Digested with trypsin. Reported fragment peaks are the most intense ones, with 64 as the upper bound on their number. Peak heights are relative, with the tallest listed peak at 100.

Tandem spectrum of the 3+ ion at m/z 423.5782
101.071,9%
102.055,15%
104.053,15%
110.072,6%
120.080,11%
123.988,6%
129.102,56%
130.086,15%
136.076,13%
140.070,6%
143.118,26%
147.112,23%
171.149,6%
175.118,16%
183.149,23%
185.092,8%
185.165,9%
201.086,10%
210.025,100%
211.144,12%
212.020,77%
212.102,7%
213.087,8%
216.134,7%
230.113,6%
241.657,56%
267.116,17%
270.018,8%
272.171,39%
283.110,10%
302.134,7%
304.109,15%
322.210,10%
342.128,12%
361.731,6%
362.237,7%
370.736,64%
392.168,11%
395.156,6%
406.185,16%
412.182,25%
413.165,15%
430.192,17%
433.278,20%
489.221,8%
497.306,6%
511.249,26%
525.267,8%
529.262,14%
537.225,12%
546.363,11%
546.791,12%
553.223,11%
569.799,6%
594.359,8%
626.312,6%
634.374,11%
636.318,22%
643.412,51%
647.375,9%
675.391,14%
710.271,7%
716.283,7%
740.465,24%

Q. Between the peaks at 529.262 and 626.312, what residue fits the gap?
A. Delta = 97.050; match: proline (P) (residue mass 97.053).

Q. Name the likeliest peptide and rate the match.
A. QTEAVPPIASKK (0.99)

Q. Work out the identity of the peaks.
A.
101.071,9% a1+
102.055,15% Imm-E
104.053,15% unknown
110.072,6% unknown
120.080,11% unknown
123.988,6% unknown
129.102,56% y1-H2O+
130.086,15% y1-NH3+
136.076,13% unknown
140.070,6% unknown
143.118,26% unknown
147.112,23% y1+
171.149,6% unknown
175.118,16% unknown
183.149,23% unknown
185.092,8% unknown
185.165,9% unknown
201.086,10% unknown
210.025,100% unknown
211.144,12% unknown
212.020,77% unknown
212.102,7% b2-H2O+
213.087,8% b2-NH3+
216.134,7% unknown
230.113,6% b2+
241.657,56% unknown
267.116,17% unknown
270.018,8% unknown
272.171,39% unknown
283.110,10% unknown
302.134,7% internal TEA
304.109,15% unknown
322.210,10% y6++
342.128,12% b3-NH3+
361.731,6% y7-H2O++
362.237,7% y3+
370.736,64% y7++
392.168,11% unknown
395.156,6% unknown
406.185,16% unknown
412.182,25% b4-H2O+
413.165,15% b4-NH3+
430.192,17% b4+
433.278,20% y4+
489.221,8% unknown
497.306,6% internal PIASK
511.249,26% b5-H2O+
525.267,8% unknown
529.262,14% b5+
537.225,12% unknown
546.363,11% y5+
546.791,12% unknown
553.223,11% unknown
569.799,6% unknown
594.359,8% internal PPIASK
626.312,6% b6+
634.374,11% unknown
636.318,22% unknown
643.412,51% y6+
647.375,9% unknown
675.391,14% unknown
710.271,7% unknown
716.283,7% unknown
740.465,24% y7+